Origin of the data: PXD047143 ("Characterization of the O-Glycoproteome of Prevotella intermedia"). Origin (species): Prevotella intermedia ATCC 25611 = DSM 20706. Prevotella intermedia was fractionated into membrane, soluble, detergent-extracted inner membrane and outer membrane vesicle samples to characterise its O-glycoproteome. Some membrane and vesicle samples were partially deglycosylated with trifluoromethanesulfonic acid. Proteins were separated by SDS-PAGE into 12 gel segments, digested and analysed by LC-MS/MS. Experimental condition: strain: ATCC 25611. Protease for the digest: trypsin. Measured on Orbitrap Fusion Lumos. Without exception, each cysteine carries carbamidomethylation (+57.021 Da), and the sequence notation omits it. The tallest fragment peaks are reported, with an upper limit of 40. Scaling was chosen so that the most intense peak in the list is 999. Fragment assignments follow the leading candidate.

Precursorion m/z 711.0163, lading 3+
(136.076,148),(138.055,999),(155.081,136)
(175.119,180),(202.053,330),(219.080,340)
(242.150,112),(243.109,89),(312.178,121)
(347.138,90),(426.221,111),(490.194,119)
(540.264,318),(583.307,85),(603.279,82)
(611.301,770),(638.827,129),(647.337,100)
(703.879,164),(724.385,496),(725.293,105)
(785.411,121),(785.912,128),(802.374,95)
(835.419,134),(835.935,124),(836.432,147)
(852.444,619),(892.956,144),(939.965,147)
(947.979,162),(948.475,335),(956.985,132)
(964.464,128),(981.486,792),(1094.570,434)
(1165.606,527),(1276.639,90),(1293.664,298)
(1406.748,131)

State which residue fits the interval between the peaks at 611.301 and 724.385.
Taking the difference yields 113.084, in agreement with leucine or isoleucine (L/I), residue mass 113.084.

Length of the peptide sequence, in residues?
Peptide length = 18 residues.

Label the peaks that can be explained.
- y1 +R, 175.119
- y2 +H, 312.178
- y3 +N, 426.221
- y4 +N, 540.264
- y5 +A, 611.301
- y6 +L, 724.385
- y7 +Q, 852.444
- y8 +E, 981.486
- y9 +L, 1094.570
- y10 +A, 1165.606
- y10 2+, 583.307
- y11 +Q, 1293.664
- y11 2+, 647.337
- y12 +L, 1406.748
- y12 2+, 703.879
- y13 2+ +Y, 785.411
- y14 2+ +T, 835.935
- y15 2+ +N, 892.956
- y16 2+ +Q, 956.985
- b2 +AM[Oxidation], 219.080
- b3 +Q, 347.138
- b6 +NTY, 725.293
- y7-NH3, 835.419
- y8-NH3, 964.464
- y11-NH3, 1276.639
- y11-NH3 2+, 638.827
- y16-H2O 2+, 947.979
- y16-NH3 2+, 948.475
- b2-CH4SO, 155.081
- int(LQ), 242.150
- int(QN), 243.109
- imm(Y), 136.076
- y13 2+ iso1, 785.912
- y14 2+ iso1, 836.432

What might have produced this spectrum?
AM[Oxidation]QNTYLQALEQLANNHR (very strong)

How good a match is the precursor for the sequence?
m/z (calc) = 711.0165; error = -0.3 ppm.

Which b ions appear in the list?
b2, b3 and b6.

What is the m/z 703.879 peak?
Peak m/z 703.879 -> y12 2+: the last 12 residues (LQALEQLANNHR), charge 2+.